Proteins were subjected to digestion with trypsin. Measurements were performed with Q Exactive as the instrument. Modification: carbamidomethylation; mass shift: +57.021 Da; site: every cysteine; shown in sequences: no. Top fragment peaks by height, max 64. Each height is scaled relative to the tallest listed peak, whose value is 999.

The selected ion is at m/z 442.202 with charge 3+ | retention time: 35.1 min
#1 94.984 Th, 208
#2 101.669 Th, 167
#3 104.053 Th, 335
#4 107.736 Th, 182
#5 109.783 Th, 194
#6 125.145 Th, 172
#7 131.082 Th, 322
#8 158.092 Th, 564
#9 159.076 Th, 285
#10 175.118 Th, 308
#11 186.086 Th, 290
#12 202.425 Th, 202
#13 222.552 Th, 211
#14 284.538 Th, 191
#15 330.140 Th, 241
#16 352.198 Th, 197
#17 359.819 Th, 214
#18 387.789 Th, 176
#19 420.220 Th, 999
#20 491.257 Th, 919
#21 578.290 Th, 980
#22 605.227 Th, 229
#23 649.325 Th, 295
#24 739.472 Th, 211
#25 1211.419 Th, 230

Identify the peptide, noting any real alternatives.
NAGSMSGAASASASR (firm)

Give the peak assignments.
mz,ion
104.053,immonium M
131.082,internal AS-CO
158.092,a2+
159.076,internal AS
175.118,y1+
186.086,b2+
330.140,b4+
420.220,y4+
491.257,y5+
578.290,y6+
605.227,b7+
649.325,y7+

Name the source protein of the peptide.
Uncharacterized protein (ECC02_005518, A0A7J6Y4Y3, Trypanosoma cruzi), residues 567 to 581 (other genes whose proteins hold it: 2).

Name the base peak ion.
m/z 420.220, ion y4+, the last 4 residues (SASR), charge 1+.